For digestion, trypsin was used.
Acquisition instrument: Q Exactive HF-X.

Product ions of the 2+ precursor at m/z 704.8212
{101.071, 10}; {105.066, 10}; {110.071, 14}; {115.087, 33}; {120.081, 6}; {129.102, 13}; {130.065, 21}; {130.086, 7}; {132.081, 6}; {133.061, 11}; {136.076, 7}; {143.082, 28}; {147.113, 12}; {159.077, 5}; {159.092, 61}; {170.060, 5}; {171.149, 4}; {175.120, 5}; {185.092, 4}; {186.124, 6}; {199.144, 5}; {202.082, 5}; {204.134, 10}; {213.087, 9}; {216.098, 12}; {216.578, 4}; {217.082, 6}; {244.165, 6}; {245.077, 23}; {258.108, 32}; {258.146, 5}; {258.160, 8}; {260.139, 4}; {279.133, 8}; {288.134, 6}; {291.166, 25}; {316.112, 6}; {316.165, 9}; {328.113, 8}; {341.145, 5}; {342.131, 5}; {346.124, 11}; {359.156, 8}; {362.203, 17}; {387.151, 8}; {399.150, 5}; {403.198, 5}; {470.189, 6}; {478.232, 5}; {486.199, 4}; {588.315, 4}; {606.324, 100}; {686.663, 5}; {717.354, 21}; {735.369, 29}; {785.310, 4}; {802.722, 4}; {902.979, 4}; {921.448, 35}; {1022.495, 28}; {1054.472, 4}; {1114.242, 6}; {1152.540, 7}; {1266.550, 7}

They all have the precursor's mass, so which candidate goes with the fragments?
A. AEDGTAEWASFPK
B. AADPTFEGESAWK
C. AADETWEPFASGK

C, namely AADETWEPFASGK. The matched b and y ions number 4 for A, 5 for B and 11 for C.

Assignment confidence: 99%
Annotated peaks:
ion	m/z
y1	147.11
y2	204.13
y3	291.17
y4	362.20
y6	606.32
y7	735.37
y8	921.45
y9	1022.50
b2	143.08
b3	258.11
b4	387.15
y1-H2O	129.10
y1-NH3	130.09
y2-H2O	186.12
y6-H2O	588.32
y7-H2O	717.35
b5-H2O	470.19
b7-H2O	785.31
a2	115.09
a4	359.16
internal AS	159.08
internal ASG	216.10
internal DE-CO	217.08
internal DE	245.08
internal TW-CO	260.14
internal TW	288.13
internal ADE	316.11
internal PFA	316.17
internal DET-H2O	328.11
internal DET	346.12
internal PFAS	403.20
imm. F	120.08
imm. W	159.09